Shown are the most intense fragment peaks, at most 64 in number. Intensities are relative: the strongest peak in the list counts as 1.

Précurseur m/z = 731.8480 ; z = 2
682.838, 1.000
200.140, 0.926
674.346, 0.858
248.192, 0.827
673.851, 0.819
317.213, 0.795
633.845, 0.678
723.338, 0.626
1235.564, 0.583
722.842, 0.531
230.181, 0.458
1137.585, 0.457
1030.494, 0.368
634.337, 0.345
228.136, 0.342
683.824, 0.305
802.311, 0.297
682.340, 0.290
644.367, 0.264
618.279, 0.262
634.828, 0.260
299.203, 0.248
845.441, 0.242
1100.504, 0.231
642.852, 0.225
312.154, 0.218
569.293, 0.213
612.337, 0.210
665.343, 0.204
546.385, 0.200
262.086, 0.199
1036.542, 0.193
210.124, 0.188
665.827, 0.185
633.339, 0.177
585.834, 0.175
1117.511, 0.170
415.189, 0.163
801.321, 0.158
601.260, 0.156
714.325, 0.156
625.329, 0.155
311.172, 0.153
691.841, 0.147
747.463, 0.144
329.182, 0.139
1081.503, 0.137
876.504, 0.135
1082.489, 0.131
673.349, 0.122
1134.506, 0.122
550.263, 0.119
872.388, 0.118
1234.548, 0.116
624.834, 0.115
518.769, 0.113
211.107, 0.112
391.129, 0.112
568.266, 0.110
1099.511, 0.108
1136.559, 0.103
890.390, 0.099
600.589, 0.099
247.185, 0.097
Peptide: QVTC[Carbamidomethyl]ENSPK[Label:2H(4)]S[Phospho]PK[Label:2H(4)] 99%
Formula: C56H88[2H]8N17O24PS
Monoisotopic mass: 1461.6775 Da
Error: +2.7 ppm
Explained intensity: 54%
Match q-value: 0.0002
Residues the ladder does not order: Q1-V2, C4-E5, N6-S7, P8-K9, P11-K12
Explained peaks:
  200.14 a2
  210.12 b2-H2O
  211.11 b2-NH3
  228.14 b2
  230.18 y2-H2O
  248.19 y2
  262.09 internal TC[Carbamidomethyl]
  311.17 b3-H2O
  312.15 b3-NH3
  317.21 y3-H3PO4
  329.18 b3
  391.13 internal TC[Carbamidomethyl]E
  415.19 y3
  518.77 y9-H3PO4^2
  546.39 y5-H3PO4
  569.29 y10-H3PO4^2
  618.28 y10^2
  644.37 y5
  722.84 precursor-H2O^2
  723.34 precursor-NH3^2
  747.46 y7-H3PO4
  801.32 b7-H2O
  802.31 b7-NH3
  845.44 y7
  876.50 y8-H3PO4
  1030.49 b9-H2O
  1036.54 y9-H3PO4
  1117.51 b10-H3PO4
  1134.51 y9
  1137.59 y10-H3PO4
  1235.56 y10

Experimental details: Sample origin: Homo sapiens. Experimental condition: strain: Jurkat (CD22BBz CAR clone) co-incubated with NALM6; material: cells; time: 15 min co-incubation; extract: phosphopeptides (TiO2 and Fe-NTA enrichment); fraction: high pH fraction 11. Protease: trypsin. Acquired on Q Exactive HF-X with HCD.